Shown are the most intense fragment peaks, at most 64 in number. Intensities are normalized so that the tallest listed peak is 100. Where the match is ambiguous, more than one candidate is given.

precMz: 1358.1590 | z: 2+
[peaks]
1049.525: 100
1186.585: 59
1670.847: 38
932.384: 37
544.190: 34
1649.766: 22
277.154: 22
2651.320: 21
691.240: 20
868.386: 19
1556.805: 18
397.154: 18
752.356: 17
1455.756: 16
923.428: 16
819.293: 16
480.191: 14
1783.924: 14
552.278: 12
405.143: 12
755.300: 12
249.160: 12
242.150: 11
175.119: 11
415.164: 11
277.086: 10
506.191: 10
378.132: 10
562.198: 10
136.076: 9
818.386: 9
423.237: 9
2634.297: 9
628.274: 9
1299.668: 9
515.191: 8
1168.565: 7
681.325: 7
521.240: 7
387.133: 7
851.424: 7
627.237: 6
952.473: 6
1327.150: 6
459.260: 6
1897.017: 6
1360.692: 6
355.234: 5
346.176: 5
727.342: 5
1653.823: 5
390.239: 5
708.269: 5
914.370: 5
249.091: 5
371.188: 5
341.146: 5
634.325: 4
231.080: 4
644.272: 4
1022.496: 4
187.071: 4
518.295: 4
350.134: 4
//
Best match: C(pyrocam)GITM(ox)EQLINTVGIHPTVAEEFTR
Confidence: likely
Measured neutral mass: 2714.303 Da
Marked peaks:
175.119	y(1)
231.080	internal TM(ox)-18
242.150	internal QL
249.091	internal TM(ox)
277.086	internal M(ox)E
355.234	internal QLI
378.132	internal TM(ox)E
387.133	internal M(ox)EQ-18
397.154	b(4)-18
405.143	internal M(ox)EQ
415.164	b(4)
423.237	y(3)
506.191	internal TM(ox)EQ
544.190	b(5)-18
552.278	y(4)
562.198	b(5)
681.325	y(5)
691.240	b(6)
752.356	y(6)
755.300	b(7)-64
819.293	b(7)
851.424	y(7)
868.386	b(8)-64
914.370	b(8)-18
932.384	b(8)
952.473	y(8)
1049.525	y(9)
1168.565	y(10)-18
1186.585	y(10)
1299.668	y(11)
1455.756	y(13)
1556.805	y(14)
1649.766	b(15)-17
1653.823	y(15)-17
1670.847	y(15)
1783.924	y(16)
1897.017	y(17)

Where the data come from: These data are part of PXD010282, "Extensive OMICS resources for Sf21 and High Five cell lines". The study's record names Spodoptera frugiperda and Trichoplusia ni. Protease for the digest: trypsin. Fragments with a clear isotope pattern were recalculated as singly charged ions.